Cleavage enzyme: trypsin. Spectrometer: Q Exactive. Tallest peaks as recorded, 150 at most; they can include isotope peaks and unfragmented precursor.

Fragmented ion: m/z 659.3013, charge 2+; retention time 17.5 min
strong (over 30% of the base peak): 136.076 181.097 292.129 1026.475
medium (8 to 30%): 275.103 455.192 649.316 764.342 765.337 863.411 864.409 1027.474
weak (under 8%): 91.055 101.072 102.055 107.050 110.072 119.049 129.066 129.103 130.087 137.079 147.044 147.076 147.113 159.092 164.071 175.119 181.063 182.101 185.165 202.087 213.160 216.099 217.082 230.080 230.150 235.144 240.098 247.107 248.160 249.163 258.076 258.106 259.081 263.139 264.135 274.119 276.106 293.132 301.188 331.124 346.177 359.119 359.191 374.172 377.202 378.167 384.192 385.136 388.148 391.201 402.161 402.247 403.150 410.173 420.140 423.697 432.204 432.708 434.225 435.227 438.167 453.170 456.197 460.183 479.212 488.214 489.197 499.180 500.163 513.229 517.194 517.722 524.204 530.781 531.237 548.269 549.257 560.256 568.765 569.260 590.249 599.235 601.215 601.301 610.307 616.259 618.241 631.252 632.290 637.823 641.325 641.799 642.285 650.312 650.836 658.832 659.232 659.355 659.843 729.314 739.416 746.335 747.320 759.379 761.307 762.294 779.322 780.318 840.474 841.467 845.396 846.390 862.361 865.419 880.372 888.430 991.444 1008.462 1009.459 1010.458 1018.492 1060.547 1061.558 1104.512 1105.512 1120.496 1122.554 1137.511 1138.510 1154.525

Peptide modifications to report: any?
No modifications to list.

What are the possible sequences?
{"YQYVDTNGETK": "99%"}

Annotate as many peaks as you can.
147.113 is y1+ | 248.160 is y2+ | 377.202 is y3+ | 434.225 is y4+ | 548.269 is y5+ | 649.316 is y6+ | 764.342 is y7+ | 863.411 is y8+ | 432.204 is y8++ | 1026.475 is y9+ | 1154.525 is y10+ | 292.129 is b2+ | 455.192 is b3+ | 129.103 is y1-H2O+ | 130.087 is y1-NH3+ | 230.150 is y2-H2O+ | 359.191 is y3-H2O+ | 531.237 is y5-NH3+ | 632.290 is y6-NH3+ | 746.335 is y7-H2O+ | 747.320 is y7-NH3+ | 845.396 is y8-H2O+ | 423.697 is y8-NH3++ | 1008.462 is y9-H2O+ | 1137.511 is y10-NH3+ | 568.765 is y10-H2O++ | 569.260 is y10-NH3++ | 274.119 is b2-H2O+ | 275.103 is b2-NH3+ | 438.167 is b3-NH3+ | 264.135 is a2+ | 216.099 is int(TN) | 217.082 is int(DT) | 235.144 is int(YV-CO) | 263.139 is int(YV) | 331.124 is int(DTN) | 378.167 is int(YVD) | 388.148 is int(DTNG) | 391.201 is int(QYV) | 402.161 is int(TNGE) | 479.212 is int(YVDT) | 101.072 is Imm-Q | 102.055 is Imm-E | 136.076 is Imm-Y | 137.079 is Imm-Y isotope | 249.163 is y2+ isotope | 276.106 is b2-NH3+ isotope | 293.132 is b2+ isotope | 432.708 is y8++ isotope | 435.227 is y4+ isotope | 456.197 is b3+ isotope | 650.312 is y6+ isotope | 765.337 is y7+ isotope | 846.390 is y8-H2O+ isotope | 864.409 is y8+ isotope | 865.419 is y8+ 2nd isotope | 1009.459 is y9-H2O+ isotope | 1010.458 is y9-H2O+ 2nd isotope | 1027.474 is y9+ isotope | 1138.510 is y10-NH3+ isotope

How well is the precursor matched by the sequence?
Taking 659.3015 as the calculated m/z, the error equals -0.3 ppm.

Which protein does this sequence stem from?
DNA-binding protein (GPY51_17440, A0A6L9JMI1), residues 96 to 106.

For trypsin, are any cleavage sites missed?
Zero.